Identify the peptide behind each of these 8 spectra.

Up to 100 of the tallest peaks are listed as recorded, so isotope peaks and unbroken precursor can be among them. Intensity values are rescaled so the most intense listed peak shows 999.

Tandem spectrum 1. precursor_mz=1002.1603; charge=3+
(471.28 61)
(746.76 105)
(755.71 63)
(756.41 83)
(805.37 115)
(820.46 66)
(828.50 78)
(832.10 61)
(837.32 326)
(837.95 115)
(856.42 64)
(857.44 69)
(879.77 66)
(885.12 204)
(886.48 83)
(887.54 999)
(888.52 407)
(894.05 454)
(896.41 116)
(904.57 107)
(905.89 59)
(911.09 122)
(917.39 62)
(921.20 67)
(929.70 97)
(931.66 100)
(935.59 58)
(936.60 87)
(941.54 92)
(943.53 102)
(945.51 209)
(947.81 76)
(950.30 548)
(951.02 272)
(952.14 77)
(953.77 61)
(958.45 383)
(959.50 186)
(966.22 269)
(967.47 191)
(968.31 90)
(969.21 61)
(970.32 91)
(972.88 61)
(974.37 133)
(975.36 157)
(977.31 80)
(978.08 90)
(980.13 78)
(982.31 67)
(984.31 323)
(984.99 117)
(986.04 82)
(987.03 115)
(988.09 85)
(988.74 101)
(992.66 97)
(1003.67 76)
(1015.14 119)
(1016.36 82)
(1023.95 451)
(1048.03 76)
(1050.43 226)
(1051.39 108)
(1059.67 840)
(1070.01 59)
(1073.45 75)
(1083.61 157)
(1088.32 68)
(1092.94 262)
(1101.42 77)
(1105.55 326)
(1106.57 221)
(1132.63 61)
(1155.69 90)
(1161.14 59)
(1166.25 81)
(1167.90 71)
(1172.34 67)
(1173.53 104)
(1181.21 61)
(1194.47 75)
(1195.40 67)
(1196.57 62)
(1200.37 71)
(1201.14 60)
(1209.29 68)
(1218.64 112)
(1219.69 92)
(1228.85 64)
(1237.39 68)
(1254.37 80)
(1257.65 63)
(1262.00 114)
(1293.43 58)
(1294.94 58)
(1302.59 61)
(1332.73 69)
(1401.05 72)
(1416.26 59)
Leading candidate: NADATGGSM(ox)PM(ox)TC(cam)LAYLLFAPAGIFLAAK, probability 90%
Explained peaks: b15-H2O 2+ (746.76), b15 2+ (755.71), b16 2+ (837.32), y9 (887.54), y9 13C (888.52), b17 2+ (894.05), b18-H2O 2+ or y10-NH3 (941.54), b18 2+ (950.30), y10 (958.45), y10 13C (959.50), y18 2+ (970.32), b19 2+ (1023.95), b20-H2O 2+ (1050.43), b20 2+ (1059.67), y20 2+ (1092.94), y11 (1105.55), y11 13C (1106.57), y21 2+ or b12 (1166.25), y12 (1218.64), y12 13C (1219.69)

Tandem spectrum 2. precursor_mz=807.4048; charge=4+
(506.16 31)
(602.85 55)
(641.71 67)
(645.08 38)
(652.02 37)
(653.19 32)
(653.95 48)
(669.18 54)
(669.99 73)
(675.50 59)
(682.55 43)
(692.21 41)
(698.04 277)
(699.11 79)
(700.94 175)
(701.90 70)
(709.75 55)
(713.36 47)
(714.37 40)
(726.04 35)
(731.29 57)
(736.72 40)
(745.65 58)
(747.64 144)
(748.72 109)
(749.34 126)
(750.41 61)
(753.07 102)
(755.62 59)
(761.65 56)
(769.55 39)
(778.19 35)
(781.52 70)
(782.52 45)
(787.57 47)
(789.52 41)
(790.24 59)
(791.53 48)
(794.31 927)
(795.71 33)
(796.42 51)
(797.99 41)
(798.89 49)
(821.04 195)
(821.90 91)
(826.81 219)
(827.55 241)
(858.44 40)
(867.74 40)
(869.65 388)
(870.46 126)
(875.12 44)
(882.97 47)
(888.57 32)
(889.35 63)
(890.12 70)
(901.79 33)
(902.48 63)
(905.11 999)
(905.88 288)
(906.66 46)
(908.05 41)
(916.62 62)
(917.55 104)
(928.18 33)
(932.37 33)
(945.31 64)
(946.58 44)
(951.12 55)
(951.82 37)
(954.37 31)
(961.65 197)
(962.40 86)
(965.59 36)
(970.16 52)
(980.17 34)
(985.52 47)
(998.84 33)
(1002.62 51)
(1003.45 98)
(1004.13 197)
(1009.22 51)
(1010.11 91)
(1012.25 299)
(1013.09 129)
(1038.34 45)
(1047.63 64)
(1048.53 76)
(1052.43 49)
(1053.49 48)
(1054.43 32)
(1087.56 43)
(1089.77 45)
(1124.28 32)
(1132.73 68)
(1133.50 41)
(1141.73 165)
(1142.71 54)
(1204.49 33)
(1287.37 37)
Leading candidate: VTTGFGWPVGMATLADEVGIDVAAHVAEDLGK, probability 99%
Explained peaks: y14 2+ (698.04), y15 2+ (747.64), b7 (749.34), b7 13C (750.41), b16-H2O 2+ or y24 3+ (794.31), y25 3+ (826.81), y17 2+ (869.65), y18 2+ (905.11), y19 2+ (961.65), y20 2+ (1012.25), y23 2+ (1141.73), b12 (1204.49)

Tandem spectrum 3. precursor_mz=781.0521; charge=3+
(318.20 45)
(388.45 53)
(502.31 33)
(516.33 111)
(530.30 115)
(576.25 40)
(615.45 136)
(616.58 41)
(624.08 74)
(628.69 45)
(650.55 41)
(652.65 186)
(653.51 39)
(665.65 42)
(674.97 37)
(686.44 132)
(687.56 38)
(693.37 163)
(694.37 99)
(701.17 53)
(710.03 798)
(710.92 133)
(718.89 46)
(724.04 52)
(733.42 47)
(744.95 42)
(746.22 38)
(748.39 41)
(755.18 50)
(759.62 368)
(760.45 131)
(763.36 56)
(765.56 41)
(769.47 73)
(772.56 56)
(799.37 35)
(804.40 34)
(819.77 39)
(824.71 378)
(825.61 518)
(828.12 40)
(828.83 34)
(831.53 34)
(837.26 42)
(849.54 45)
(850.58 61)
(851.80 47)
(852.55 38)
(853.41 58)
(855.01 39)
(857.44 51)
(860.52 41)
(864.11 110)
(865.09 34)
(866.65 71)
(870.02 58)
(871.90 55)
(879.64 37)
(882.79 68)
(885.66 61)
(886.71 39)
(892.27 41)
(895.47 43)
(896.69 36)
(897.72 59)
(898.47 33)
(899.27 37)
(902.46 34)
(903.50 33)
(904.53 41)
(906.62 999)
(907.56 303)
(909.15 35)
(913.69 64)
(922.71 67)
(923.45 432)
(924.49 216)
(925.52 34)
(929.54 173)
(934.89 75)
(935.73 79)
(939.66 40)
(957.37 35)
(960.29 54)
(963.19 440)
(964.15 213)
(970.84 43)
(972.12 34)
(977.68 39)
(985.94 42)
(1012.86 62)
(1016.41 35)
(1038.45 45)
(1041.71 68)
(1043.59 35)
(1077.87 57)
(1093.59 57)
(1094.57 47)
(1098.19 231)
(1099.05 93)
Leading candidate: GMEVIYMVDPIDEYAVQQLK, probability 99%
Explained peaks: b3 (318.20), y4 (516.33), b5 (530.30), y5 (615.45), y5 13C (616.58), y11 2+ (652.65), y6 (686.44), y6 13C (687.56), b6 (693.37), y12 2+ (710.03), y13 2+ (759.62), y14 2+ (824.71), y7 (849.54), b15 2+ (864.11), y15 2+ (906.62), b8 (923.45), b8 13C (924.49), y16 2+ (963.19), b9 (1038.45), y9 (1093.59), y9 13C (1094.57), b19 2+ (1098.19)

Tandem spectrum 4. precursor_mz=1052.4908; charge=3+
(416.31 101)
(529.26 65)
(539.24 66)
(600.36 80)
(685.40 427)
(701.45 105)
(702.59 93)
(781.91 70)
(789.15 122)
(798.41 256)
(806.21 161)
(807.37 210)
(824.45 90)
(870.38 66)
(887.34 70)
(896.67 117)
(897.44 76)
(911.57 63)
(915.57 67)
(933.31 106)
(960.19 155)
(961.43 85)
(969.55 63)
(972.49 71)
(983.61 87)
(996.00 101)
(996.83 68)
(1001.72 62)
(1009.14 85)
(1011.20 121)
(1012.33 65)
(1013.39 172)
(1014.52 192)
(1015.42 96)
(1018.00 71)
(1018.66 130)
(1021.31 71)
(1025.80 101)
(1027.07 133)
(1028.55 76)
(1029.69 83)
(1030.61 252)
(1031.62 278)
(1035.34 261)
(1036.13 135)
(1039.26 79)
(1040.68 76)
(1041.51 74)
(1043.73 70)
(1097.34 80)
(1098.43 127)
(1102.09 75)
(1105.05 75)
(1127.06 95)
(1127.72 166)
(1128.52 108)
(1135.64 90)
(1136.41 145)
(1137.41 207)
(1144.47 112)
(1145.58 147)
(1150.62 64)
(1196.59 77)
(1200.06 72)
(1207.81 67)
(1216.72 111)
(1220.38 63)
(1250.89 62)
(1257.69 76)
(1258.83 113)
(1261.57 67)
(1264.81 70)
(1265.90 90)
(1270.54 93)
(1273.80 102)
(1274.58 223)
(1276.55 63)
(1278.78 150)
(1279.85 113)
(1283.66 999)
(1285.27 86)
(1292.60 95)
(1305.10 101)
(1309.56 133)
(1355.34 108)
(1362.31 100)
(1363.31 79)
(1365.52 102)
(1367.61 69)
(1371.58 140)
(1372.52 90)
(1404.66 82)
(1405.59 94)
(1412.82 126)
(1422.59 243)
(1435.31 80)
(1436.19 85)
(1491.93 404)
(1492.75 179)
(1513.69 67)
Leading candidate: FLYSVDC(cam)PDPGLTEASEM(ox)NPSQTALQLR, probability 90%
Explained peaks: y3 (416.31), y4 (529.26), y5 (600.36), y6 (701.45), b15-H2O 2+ (824.45), y16 2+ (896.67), y9 (1013.39), b9 (1097.34), y10 or y21-NH3 2+ (1127.72), y21 2+ (1136.41), y23 2+ (1273.80), y11 (1274.58), b23 2+ (1278.78)

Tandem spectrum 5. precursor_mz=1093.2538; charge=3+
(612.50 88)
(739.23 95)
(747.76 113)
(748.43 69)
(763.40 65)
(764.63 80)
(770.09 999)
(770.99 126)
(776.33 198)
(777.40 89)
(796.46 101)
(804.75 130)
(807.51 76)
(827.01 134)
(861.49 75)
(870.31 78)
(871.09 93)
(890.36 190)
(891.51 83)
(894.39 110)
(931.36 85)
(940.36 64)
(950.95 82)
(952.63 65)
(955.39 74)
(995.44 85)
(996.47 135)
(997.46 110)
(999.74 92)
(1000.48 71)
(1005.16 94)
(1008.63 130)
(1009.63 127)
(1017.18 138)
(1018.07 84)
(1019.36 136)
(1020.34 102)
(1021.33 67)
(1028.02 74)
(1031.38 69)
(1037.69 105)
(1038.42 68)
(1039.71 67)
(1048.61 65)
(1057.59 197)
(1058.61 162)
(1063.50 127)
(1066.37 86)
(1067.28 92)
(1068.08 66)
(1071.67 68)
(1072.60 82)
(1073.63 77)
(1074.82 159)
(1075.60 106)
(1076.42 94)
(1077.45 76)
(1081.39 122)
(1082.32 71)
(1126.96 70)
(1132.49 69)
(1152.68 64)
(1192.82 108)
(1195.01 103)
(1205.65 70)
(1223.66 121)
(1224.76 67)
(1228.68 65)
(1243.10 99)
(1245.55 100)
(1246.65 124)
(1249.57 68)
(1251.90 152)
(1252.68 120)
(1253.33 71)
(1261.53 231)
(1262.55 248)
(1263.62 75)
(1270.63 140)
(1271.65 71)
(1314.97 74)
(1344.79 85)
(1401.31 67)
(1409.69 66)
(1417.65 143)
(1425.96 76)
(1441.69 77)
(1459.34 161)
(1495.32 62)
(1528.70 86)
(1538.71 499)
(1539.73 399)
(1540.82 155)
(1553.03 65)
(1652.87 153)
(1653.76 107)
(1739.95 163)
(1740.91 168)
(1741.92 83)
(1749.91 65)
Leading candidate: NIRDAILSIVGAMASLNPPVLLENPDNQFR, probability 90%
Explained peaks: b12 2+ (612.50), y13 2+ (770.09), y6 (776.33), y6 13C (777.40), b7 (796.46), y14 2+ (827.01), b17-H2O 2+ (861.49), y7 (890.36), y7 13C (891.51), b9 (996.47), b9 13C (997.46), b20 2+ (1017.18), y8 (1019.36), y8 13C (1020.34), y18 2+ (1028.02), y19 2+ (1063.50), y9 (1132.49), b11 (1152.68), b12-H2O (1205.65), b12 (1223.66), b12 13C (1224.76), y10 (1245.55), b24 2+ (1251.90), y11 (1344.79), y12 (1441.69), y13 (1538.71), y13 13C (1539.73), y14 (1652.87), y14 13C (1653.76), b17 (1739.95), b17 13C (1740.91)

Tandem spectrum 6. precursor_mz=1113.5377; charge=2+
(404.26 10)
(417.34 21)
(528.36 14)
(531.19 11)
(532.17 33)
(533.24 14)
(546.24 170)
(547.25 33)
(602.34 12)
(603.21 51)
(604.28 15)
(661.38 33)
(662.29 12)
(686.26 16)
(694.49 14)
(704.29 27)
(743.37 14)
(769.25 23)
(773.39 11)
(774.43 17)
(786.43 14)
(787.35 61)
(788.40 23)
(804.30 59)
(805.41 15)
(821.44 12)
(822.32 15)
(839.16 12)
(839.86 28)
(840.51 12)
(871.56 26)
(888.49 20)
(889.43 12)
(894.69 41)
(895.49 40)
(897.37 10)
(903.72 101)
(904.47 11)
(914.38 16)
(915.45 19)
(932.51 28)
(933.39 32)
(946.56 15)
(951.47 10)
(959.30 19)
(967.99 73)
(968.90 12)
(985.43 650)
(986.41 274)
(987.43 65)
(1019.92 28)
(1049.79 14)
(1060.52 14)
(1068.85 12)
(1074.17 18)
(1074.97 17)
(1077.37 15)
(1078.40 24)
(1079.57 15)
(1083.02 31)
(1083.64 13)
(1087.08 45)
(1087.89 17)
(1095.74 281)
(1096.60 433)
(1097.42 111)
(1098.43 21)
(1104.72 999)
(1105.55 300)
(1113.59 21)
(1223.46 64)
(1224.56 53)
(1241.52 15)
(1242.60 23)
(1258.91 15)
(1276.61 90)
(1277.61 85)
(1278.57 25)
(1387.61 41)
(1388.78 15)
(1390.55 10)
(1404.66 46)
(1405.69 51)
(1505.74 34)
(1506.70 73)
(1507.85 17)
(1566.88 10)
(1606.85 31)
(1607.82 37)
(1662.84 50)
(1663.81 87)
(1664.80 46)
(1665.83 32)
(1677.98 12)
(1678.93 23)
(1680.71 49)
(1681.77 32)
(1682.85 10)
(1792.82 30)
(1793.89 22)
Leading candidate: QYEQATTQYKPNIDELER, probability 98%
Explained peaks: y3 (417.34), b4-NH3 (532.17), b4-NH3 13C (533.24), y4 (546.24), y4 13C (547.25), b5-NH3 (603.21), b5-NH3 13C (604.28), y5 (661.38), y5 13C (662.29), b6-NH3 (704.29), b7-H2O (804.30), b7-H2O 13C (805.41), y7 (888.49), y7 13C (889.43), y15 2+ (903.72), b8-H2O (932.51), b8-NH3 (933.39), y16 2+ (967.99), y8 (985.43), y8 13C (986.41), p-H2O 2+ (1104.72), b10-H2O (1223.46), y10 (1276.61), y10 13C (1277.61), y11-NH3 (1387.61), y11-NH3 13C (1388.78), y11 (1404.66), y12 (1505.74), y13 (1606.85), y13 13C (1607.82), b14-H2O (1662.84), b14-NH3 (1663.81), b14-NH3 13C (1664.80), b14 (1680.71), b14 13C (1681.77), b15-NH3 (1792.82), b15-NH3 13C (1793.89)

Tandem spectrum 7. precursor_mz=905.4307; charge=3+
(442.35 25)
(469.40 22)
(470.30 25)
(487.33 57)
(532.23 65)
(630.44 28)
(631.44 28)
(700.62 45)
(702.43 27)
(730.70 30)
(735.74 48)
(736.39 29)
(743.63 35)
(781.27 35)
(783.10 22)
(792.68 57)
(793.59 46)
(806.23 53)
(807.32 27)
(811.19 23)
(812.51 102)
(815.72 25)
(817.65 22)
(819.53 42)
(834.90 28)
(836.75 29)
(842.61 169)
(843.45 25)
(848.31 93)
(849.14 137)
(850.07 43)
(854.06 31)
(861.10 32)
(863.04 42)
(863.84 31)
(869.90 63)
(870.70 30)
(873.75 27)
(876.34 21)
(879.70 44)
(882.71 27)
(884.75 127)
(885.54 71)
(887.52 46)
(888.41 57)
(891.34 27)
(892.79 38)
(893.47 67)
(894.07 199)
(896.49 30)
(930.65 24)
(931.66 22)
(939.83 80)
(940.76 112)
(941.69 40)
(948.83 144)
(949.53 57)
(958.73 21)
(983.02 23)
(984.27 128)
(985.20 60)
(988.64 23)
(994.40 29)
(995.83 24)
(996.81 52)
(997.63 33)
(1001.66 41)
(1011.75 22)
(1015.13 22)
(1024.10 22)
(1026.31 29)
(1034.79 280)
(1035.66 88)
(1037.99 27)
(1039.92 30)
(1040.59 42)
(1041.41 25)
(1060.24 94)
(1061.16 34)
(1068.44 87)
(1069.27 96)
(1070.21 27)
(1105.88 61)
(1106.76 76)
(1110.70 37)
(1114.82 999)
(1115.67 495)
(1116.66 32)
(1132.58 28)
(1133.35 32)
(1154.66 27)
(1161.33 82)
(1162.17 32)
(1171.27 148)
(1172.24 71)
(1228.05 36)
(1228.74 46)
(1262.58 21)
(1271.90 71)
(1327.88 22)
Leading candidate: ATSNIC(cam)TAQALLANMSAMYAVYHGR, probability 99%
Explained peaks: b5 (487.33), y4 (532.23), y5 (631.44), y6 (702.43), y23 3+ or y7-NH3 (848.31), y15 2+ (849.14), y16 2+ (884.75), y17 2+ (948.83), y18 2+ (984.27), y19 2+ (1034.79), y20 2+ (1114.82), y10 (1154.66), y21 2+ (1171.27)

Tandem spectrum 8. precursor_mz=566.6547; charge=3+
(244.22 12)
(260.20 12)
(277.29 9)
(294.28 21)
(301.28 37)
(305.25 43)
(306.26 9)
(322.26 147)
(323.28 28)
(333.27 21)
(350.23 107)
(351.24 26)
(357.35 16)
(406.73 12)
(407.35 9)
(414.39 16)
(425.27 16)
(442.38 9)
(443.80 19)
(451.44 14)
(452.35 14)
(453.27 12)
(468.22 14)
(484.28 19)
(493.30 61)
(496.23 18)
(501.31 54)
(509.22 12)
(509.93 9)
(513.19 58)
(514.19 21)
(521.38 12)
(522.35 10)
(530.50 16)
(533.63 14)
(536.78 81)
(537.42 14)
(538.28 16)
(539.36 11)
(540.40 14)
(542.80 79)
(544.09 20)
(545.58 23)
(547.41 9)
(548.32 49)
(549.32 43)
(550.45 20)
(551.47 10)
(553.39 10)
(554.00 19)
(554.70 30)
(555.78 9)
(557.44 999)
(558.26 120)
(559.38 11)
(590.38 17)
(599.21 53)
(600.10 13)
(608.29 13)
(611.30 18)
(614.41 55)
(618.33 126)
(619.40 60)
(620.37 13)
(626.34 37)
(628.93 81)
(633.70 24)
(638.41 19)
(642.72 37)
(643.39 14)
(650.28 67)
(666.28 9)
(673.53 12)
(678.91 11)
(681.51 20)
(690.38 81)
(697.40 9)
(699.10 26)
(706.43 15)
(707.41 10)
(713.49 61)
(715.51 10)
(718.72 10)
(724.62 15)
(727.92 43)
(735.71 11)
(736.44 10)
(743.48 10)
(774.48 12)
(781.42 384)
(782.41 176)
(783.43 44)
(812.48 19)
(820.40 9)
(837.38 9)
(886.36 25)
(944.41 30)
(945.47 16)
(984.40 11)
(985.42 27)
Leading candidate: QIAEPSPYVVLSLGPK, probability 90%
Explained peaks: y3 (301.28), b9 2+ (493.30), y5 (501.31), y10 2+ (536.78), b10 2+ (542.80), y6 (614.41), b6 (626.34), y12 2+ (628.93), b13-H2O 2+ (690.38), y7 (713.49), b14 2+ (727.92), b8 (886.36), b9 (985.42)

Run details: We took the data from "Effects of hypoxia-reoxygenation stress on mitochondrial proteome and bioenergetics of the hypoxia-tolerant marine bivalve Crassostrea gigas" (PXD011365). The sample was obtained from Magallana gigas. The proteins underwent trypsin digestion. The fragment scans are low resolution (about ±0.5 m/z).